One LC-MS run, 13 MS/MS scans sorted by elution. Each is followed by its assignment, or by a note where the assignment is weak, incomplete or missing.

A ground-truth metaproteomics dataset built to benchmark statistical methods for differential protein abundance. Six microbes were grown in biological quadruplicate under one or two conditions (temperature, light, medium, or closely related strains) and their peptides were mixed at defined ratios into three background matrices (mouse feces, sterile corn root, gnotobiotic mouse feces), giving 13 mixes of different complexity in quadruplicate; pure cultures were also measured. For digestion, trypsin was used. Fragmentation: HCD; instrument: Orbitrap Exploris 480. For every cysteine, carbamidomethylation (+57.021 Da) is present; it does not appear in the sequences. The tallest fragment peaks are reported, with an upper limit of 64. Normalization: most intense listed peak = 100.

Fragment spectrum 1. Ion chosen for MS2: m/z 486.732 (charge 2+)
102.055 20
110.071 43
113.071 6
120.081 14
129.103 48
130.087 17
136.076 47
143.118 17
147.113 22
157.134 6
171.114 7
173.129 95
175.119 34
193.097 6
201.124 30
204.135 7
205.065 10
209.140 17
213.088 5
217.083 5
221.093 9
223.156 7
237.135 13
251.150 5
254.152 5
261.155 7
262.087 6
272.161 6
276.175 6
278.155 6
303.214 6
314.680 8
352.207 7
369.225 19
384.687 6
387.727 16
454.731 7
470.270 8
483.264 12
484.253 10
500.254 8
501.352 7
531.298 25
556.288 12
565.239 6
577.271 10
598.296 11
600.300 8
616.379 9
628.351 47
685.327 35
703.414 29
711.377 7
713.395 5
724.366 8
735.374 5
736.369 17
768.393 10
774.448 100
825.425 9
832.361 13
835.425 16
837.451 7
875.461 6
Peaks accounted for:
m/z 175.119: y(1) +R
m/z 369.225: y(3) +PP
m/z 483.264: y(4) +N
m/z 598.296: y(5) +D
m/z 711.377: y(6) +L
m/z 768.393: y(7) +G
m/z 825.425: y(8) +G
m/z 205.065: b(2) +M[Oxidation]G
m/z 262.087: b(3) +G
m/z 454.731: prec-CH4SO^2
Ranked matches:
- M[Oxidation]GGLDNPPR 90%
Modifications: oxidation on M1
Calculated mass: 971.4495 Da
Order not fixed by the main ion series: none

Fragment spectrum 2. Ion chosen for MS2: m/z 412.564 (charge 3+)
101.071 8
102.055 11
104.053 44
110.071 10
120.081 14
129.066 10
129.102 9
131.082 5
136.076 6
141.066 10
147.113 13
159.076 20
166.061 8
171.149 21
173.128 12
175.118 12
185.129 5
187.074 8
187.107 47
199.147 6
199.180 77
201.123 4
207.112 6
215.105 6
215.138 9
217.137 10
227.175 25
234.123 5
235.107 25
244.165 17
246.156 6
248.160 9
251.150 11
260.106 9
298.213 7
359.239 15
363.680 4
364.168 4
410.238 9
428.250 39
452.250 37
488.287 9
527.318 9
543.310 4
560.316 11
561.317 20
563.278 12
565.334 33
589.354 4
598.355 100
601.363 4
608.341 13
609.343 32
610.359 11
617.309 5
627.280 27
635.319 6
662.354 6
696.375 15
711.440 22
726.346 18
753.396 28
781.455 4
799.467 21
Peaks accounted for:
m/z 175.118: y(1) +R
m/z 246.156: y(2) +A
m/z 359.239: y(3) +L
m/z 488.287: y(4) +E
m/z 601.363: y(5) +L
m/z 799.467: y(7) +PT
m/z 187.074: b(2) +GE
m/z 635.319: b(6)
m/z 781.455: y(7)-H2O
m/z 617.309: b(6)-H2O
m/z 159.076: a(2)
m/z 102.055: E immonium
m/z 110.071: H immonium
Ranked matches:
- GEIHPTLELAR 45%
- GEIHPTIELAR 45%
I/L variants: identical fragment masses.
Likely also present: AGMIGFTK [z=2] - b(2) 129.066, y(1) 147.113, y(2) 248.160, b(3) 260.106, y(4) 452.250, y(5) 565.334, y(6) 696.375, y(7) 753.396

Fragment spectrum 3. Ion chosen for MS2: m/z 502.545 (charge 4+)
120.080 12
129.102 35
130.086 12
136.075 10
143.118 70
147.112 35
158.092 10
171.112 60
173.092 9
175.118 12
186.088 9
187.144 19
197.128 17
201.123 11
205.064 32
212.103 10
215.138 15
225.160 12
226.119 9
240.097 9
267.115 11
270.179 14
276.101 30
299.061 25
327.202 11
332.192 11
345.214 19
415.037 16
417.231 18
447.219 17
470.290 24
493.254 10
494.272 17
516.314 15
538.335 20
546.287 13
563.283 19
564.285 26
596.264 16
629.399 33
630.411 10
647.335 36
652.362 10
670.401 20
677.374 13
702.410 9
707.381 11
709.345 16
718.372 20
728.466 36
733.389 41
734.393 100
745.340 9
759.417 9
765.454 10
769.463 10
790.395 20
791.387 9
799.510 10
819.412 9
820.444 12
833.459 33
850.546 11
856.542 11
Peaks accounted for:
m/z 147.112: y(1) +K
m/z 332.192: y(3) +GQ
m/z 447.219: y(4) +D
m/z 546.287: y(5) +V
m/z 647.335: y(6) +T
m/z 718.372: y(7) +A
m/z 819.412: y(8) +T
m/z 171.112: b(2) +IG
m/z 850.546: b(8)
m/z 538.335: b(11)^2 +PAG
m/z 129.102: y(1)-H2O
m/z 130.086: y(1)-NH3
m/z 143.118: a(2)
m/z 226.119: int. PAG
Ranked matches:
- IGKKPVQVPAGITATVDGQK 99%
Modifications: none
Calculated mass: 2006.1524 Da
Order not fixed by the main ion series: I1-G2, K3-V8, P9-G11, G18-Q19
Likely also present: GLVGIAM[Oxidation]PTK [z=2] - b(3) 270.179, b(4) 327.202, y(3) 345.214, y(5) 563.283, y(7) 733.389

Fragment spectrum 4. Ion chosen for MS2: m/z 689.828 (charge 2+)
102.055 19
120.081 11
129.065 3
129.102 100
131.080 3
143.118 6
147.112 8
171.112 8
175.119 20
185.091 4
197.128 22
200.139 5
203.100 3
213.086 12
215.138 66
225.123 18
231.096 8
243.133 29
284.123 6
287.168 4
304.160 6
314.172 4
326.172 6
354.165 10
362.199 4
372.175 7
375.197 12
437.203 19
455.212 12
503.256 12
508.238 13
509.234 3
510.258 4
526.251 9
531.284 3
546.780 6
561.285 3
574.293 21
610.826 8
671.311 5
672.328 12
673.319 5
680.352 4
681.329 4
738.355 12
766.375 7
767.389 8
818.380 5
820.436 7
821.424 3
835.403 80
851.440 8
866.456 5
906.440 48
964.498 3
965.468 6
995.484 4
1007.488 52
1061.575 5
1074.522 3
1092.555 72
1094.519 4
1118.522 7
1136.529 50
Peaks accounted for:
m/z 175.119: y(1) +R
m/z 304.160: y(2) +E
m/z 375.197: y(3) +A
m/z 503.256: y(4) +Q
m/z 574.293: y(5) +A
m/z 835.403: y(7) +FN
m/z 906.440: y(8) +A
m/z 1007.488: y(9) +T
m/z 1136.529: y(10) +E
m/z 243.133: b(2) +EI
m/z 372.175: b(3) +E
m/z 671.311: y(6)-NH3
m/z 818.380: y(7)-NH3
m/z 1118.522: y(10)-H2O
m/z 225.123: b(2)-H2O
m/z 354.165: b(3)-H2O
m/z 455.212: b(4)-H2O
m/z 526.251: b(5)-H2O
m/z 673.319: b(6)-H2O
m/z 102.055: a(1)
m/z 215.138: a(2)
m/z 120.081: F immonium
Ranked matches:
- EIETAFNAQAER 90%
Modifications: none
Calculated mass: 1377.6525 Da
Order not fixed by the main ion series: E1-I2, F6-N7
Likely also present: ETSPLIGYYHAK [z=2] - y(1) 147.112, b(2) 231.096, y(5) 681.329, y(6) 738.355, y(7) 851.440, y(9) 1061.575

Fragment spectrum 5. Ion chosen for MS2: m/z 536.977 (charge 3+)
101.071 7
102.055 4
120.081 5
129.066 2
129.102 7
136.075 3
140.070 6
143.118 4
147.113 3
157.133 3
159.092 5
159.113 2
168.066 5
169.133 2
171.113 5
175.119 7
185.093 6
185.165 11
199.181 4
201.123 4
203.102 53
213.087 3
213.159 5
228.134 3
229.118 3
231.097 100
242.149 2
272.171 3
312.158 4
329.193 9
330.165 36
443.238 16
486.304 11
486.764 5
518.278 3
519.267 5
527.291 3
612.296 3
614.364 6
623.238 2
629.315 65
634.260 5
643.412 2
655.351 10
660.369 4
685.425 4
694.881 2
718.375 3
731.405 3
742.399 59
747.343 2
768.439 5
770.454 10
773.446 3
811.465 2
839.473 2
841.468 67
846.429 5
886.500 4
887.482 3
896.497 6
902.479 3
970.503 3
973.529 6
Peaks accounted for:
m/z 175.119: y(1) +R
m/z 486.304: y(4) +PTL
m/z 614.364: y(5) +Q
m/z 770.454: y(7) +GV
m/z 527.291: b(4)
m/z 655.351: b(5) +Q
m/z 768.439: b(6) +L
m/z 839.473: b(7) +A
m/z 896.497: b(8) +G
m/z 101.071: Q immonium
m/z 102.055: E immonium
Ranked matches:
- RQLEQLAGVQPTLR 90%
Modifications: none
Calculated mass: 1607.9107 Da
Order not fixed by the main ion series: R1-E4, P11-L13
Likely also present: TEVIWNGPR [z=2] - b(2) 231.097, y(2) 272.171, y(3) 329.193, b(3) 330.165, y(4) 443.238, y(5) 629.315, y(6) 742.399, y(7) 841.468

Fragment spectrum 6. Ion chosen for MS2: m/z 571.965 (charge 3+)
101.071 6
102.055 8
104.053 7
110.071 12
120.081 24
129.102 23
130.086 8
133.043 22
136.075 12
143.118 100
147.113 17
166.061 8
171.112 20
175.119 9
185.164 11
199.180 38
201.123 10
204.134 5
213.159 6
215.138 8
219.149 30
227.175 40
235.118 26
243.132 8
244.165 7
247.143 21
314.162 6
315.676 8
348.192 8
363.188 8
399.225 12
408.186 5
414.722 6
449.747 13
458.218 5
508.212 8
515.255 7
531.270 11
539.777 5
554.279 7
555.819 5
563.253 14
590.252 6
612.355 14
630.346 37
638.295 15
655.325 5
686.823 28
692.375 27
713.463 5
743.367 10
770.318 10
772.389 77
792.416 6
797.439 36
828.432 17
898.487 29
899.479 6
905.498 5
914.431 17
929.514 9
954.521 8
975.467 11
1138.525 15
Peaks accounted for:
m/z 147.113: y(1) +K
m/z 363.188: y(3) +SE
m/z 630.346: y(6) +PGL
m/z 315.676: y(6)^2
m/z 954.521: y(9) +PQV
m/z 555.819: y(10)^2 +R
m/z 612.355: y(11)^2 +L
m/z 692.375: y(12)^2 +C
m/z 772.389: y(13)^2 +C
m/z 171.112: b(2) +GI
m/z 129.102: y(1)-H2O
m/z 130.086: y(1)-NH3
m/z 143.118: a(2)
m/z 590.252: int. CCLR
m/z 101.071: Q immonium
m/z 102.055: E immonium
m/z 133.043: C(cam) immonium
Ranked matches:
- GICCLRPQVPGLSEK 99%
Modifications: only the fixed ones
Calculated mass: 1712.8702 Da
Order not fixed by the main ion series: G1-I2, P7-V9, P10-L12, S13-E14

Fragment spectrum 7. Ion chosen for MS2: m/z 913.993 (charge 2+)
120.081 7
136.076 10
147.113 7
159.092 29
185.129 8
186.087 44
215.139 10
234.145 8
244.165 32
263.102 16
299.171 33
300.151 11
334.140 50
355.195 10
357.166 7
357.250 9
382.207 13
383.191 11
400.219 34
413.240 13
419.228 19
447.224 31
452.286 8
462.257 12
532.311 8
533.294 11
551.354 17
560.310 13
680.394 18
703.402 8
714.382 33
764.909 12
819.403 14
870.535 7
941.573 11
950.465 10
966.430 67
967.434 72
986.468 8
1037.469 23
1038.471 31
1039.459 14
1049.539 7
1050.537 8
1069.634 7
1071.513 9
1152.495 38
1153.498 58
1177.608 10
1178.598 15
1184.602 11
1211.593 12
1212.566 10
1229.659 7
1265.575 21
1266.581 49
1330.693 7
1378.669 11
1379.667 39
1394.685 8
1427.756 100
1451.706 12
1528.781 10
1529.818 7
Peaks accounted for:
m/z 147.113: y(1) +K
m/z 244.165: y(2) +P
m/z 357.250: y(3) +L
m/z 870.535: y(8)
m/z 941.573: y(9) +A
m/z 1069.634: y(10) +Q
m/z 1229.659: y(11) +C
m/z 1330.693: y(12) +T
m/z 1427.756: y(13) +P
m/z 714.382: y(13)^2
m/z 764.909: y(14)^2 +T
m/z 186.087: b(2) +AN
m/z 299.171: b(3) +L
m/z 400.219: b(4) +T
m/z 382.207: b(4)-H2O
m/z 383.191: b(4)-NH3
m/z 413.240: int. LTPT
Ranked matches:
- ANLTPTCQATLAEVLPK 90%
Modifications: only the fixed ones
Calculated mass: 1825.9608 Da
Order not fixed by the main ion series: A1-N2, T10-V14
Likely also present: FDAILLDAPCSSTGTTR [z=2] - b(2) 263.102, b(3) 334.140, b(4) 447.224, b(5) 560.310, y(9) 966.430, y(10) 1037.469, y(11) 1152.495, y(12) 1265.575, y(13) 1378.669

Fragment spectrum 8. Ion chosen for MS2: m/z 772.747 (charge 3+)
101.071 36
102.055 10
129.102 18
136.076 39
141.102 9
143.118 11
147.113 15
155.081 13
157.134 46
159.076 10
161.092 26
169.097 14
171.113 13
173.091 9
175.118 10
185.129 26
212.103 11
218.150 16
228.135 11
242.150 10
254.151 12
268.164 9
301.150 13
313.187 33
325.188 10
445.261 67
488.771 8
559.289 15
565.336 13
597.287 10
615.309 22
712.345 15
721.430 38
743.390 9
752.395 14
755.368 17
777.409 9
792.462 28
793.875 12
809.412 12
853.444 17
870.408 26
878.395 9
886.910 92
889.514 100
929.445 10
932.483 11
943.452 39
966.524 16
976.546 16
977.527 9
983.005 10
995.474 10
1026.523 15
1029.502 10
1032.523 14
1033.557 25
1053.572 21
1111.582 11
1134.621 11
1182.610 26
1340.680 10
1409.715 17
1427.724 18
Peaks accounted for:
m/z 147.113: y(1) +K
m/z 218.150: y(2) +A
m/z 565.336: y(5) +YAI
m/z 721.430: y(7) +GV
m/z 792.462: y(8) +A
m/z 889.514: y(9) +P
m/z 445.261: y(9)^2
m/z 976.546: y(10) +S
m/z 488.771: y(10)^2
m/z 1033.557: y(11) +G
m/z 1134.621: y(12) +T
m/z 185.129: b(2) +AL
m/z 313.187: b(3) +Q
m/z 1053.572: b(9)
m/z 1182.610: b(10) +E
m/z 1340.680: b(12) +TG
m/z 1427.724: b(13) +S
m/z 129.102: y(1)-H2O
m/z 1409.715: b(13)-H2O
m/z 157.134: a(2)
m/z 141.102: int. PA-CO
m/z 159.076: int. TG
m/z 169.097: int. PA
m/z 228.135: int. QV
m/z 242.150: int. LQ
m/z 325.188: int. PAGV
m/z 559.289: int. PAGVYA
m/z 101.071: Q immonium
m/z 102.055: E immonium
m/z 136.076: Y immonium
Ranked matches:
- ALQVIDHLYETGSPAGVYAIAK 99%
Modifications: none
Calculated mass: 2315.2161 Da
Order not fixed by the main ion series: A1-L2, V4-Y9, G16-V17, Y18-I20
Likely also present: VGDPLDPSTQVGAIITPEHLEK [z=3] - b(6) 597.287, y(6) 752.395, y(7) 853.444, y(8) 966.524

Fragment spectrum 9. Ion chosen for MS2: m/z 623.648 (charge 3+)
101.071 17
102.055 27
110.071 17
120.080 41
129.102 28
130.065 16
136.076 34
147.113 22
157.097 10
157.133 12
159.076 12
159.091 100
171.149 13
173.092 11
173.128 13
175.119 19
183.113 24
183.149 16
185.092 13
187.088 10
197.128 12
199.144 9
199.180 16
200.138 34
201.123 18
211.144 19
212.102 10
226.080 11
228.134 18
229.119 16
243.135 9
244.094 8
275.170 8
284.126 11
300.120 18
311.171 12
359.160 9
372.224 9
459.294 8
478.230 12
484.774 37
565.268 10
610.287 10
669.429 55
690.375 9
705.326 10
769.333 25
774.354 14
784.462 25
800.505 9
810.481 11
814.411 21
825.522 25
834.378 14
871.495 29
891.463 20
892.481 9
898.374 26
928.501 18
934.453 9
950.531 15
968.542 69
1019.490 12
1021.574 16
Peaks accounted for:
m/z 147.113: y(1) +K
m/z 275.170: y(3) +GA
m/z 459.294: y(5) +LA
m/z 669.429: y(7) +PI
m/z 784.462: y(8) +D
m/z 871.495: y(9) +S
m/z 968.542: y(10) +P
m/z 484.774: y(10)^2
m/z 244.094: b(2) +EN
m/z 129.102: y(1)-H2O
m/z 200.138: y(2)-H2O
m/z 201.123: y(2)-NH3
m/z 950.531: y(10)-H2O
m/z 690.375: y(14)-H2O^2
m/z 226.080: b(2)-H2O
m/z 102.055: a(1)
m/z 300.120: int. PSD
m/z 359.160: int. DSVG
m/z 159.091: W immonium
Ranked matches:
- ENIDSVGWPSDPILAGAK 90%
Modifications: none
Calculated mass: 1867.9316 Da
Order not fixed by the main ion series: E1-N2, I3-W8, P12-I13, L14-A15, G16-A17

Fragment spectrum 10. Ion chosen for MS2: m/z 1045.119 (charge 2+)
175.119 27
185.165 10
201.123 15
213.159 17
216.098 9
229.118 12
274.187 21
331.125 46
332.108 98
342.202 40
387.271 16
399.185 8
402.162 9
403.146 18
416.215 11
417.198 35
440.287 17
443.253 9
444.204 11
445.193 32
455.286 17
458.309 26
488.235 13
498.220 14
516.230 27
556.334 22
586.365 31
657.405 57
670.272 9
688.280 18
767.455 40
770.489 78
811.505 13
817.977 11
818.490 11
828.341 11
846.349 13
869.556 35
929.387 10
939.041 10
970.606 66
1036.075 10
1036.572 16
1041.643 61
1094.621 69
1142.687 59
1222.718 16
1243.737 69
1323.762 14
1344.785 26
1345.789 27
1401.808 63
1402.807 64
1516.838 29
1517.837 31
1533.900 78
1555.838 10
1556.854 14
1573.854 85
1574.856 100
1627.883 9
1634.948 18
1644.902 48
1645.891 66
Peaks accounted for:
m/z 175.119: y(1) +R
m/z 811.505: y(7)
m/z 1094.621: y(10) +PAD
m/z 1222.718: y(11) +K
m/z 1323.762: y(12) +T
m/z 1533.900: y(14) +PL
m/z 767.455: y(14)^2
m/z 1634.948: y(15) +T
m/z 817.977: y(15)^2
m/z 939.041: y(17)^2 +EI
m/z 213.159: b(2) +IV
m/z 342.202: b(3) +E
m/z 455.286: b(4) +I
m/z 556.334: b(5) +T
m/z 185.165: a(2)
m/z 440.287: int. PLTK
m/z 443.253: int. VEIT
Ranked matches:
- IVEITPLTKPADIIAEIPR 99%
Modifications: none
Calculated mass: 2088.2194 Da
Order not fixed by the main ion series: I1-V2, P6-L7, P10-D12, I13-P18
Likely also present: TNDIAGDGTTTATVLAQAIVR [z=2] - b(2) 216.098, y(2) 274.187, b(3) 331.125, y(3) 387.271, y(4) 458.309, y(5) 586.365, y(6) 657.405, y(7) 770.489, y(8) 869.556, y(9) 970.606, y(10) 1041.643, y(11) 1142.687, y(12) 1243.737, y(13) 1344.785, y(14) 1401.808, y(15) 1516.838, y(16) 1573.854, y(17) 1644.902

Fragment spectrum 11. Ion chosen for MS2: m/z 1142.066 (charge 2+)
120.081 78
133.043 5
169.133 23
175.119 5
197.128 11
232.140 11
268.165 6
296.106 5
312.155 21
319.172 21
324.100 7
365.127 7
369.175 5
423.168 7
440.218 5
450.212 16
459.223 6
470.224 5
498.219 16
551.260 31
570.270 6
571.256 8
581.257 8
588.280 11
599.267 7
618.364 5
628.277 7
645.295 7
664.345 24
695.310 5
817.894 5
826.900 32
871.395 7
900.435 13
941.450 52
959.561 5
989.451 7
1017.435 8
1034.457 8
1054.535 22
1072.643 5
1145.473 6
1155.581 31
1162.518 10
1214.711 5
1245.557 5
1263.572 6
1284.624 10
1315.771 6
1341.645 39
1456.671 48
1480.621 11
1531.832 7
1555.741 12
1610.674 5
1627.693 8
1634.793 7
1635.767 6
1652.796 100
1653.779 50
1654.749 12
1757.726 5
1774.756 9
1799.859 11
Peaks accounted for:
m/z 175.119: y(1) +R
m/z 618.364: y(6)
m/z 959.561: y(9) +DLL
m/z 1072.643: y(10) +L
m/z 1214.711: y(12) +AA
m/z 1315.771: y(13) +T
m/z 1531.832: y(15) +SE
m/z 324.100: b(2) +CY
m/z 423.168: b(3) +V
m/z 133.043: a(1)
m/z 296.106: a(2)
Ranked matches:
- CYVEAESETAALDLLTAGLTR 90%
Modifications: only the fixed ones
Calculated mass: 2282.1100 Da
Order not fixed by the main ion series: C1-Y2, E4-E6, S7-E8, D13-L15, T16-T20
Likely also present: ATIGNMGPEYGATCGFFPVDGETINYLTMSGR [z=3] - y(2) 232.140, y(3) 319.172, y(4) 450.212, y(5) 551.260, b(6) 588.280, y(6) 664.345, b(9) 871.395, y(8) 941.450, b(10) 1034.457, y(9) 1054.535, y(10) 1155.581, b(12) 1162.518, b(13) 1263.572, y(11) 1284.624, y(12) 1341.645, y(13) 1456.671, b(15) 1480.621, y(14) 1555.741, b(16) 1627.693, y(15) 1652.796, b(17) 1774.756, y(16) 1799.859

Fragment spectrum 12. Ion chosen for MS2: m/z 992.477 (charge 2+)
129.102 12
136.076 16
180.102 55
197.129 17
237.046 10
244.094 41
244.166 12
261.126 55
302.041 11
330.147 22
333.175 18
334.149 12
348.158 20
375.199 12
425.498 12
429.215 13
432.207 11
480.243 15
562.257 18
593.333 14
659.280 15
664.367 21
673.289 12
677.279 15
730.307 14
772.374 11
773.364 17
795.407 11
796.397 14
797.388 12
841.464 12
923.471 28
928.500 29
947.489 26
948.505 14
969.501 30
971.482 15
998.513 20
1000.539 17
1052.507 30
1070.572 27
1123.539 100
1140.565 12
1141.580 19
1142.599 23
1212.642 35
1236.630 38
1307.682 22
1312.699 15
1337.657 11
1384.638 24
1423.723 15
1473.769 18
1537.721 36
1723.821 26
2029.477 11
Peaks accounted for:
m/z 333.175: y(3) +GEK
m/z 480.243: y(4) +F
m/z 593.333: y(5) +L
m/z 664.367: y(6) +A
m/z 795.407: y(7) +M
m/z 923.471: y(9) +GA
m/z 1052.507: y(10) +E
m/z 1123.539: y(11) +A
m/z 1236.630: y(12) +I
m/z 1307.682: y(13) +A
m/z 1537.721: y(15) +DD
m/z 1723.821: y(17) +SV
m/z 261.126: b(2) +LM[Oxidation]
m/z 348.158: b(3) +S
m/z 562.257: b(5) +VD
m/z 677.279: b(6) +D
m/z 129.102: y(1)-H2O
m/z 197.129: b(2)-CH4SO
m/z 330.147: b(3)-H2O
m/z 429.215: b(4)-H2O
m/z 659.280: b(6)-H2O
m/z 730.307: b(7)-H2O
Ranked matches:
- LM[Oxidation]SVDDAIAEGAMALFGEK 99%
Modifications: oxidation on M2
Calculated mass: 1982.9329 Da
Order not fixed by the main ion series: L1-M2, G11-A12, G17-K19

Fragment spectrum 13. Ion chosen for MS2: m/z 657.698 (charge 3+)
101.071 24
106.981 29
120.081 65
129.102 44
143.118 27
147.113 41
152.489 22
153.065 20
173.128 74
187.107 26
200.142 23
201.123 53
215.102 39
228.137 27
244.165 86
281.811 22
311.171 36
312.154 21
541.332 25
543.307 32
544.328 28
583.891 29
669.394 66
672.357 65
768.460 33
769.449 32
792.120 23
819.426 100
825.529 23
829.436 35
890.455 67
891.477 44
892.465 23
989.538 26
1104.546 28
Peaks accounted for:
m/z 147.113: y(1) +K
m/z 244.165: y(2) +P
m/z 543.307: y(5) +GEL
m/z 672.357: y(6) +E
m/z 819.426: y(7) +F
m/z 890.455: y(8) +A
m/z 989.538: y(9) +V
m/z 1104.546: y(10) +D
m/z 201.123: b(2) +VT
m/z 541.332: b(5) +QVI
m/z 669.394: b(7) +GA
m/z 768.460: b(8) +V
m/z 129.102: y(1)-H2O
m/z 311.171: b(3)-H2O
m/z 312.154: b(3)-NH3
m/z 173.128: a(2)
m/z 187.107: int. VD-CO
m/z 215.102: int. VD
m/z 101.071: Q immonium
m/z 120.081: F immonium
Ranked matches:
- VTQVIGAVVDVAFEGELPK 99%
Modifications: none
Calculated mass: 1970.0724 Da
Order not fixed by the main ion series: V1-T2, Q3-I5, G6-A7, G15-L17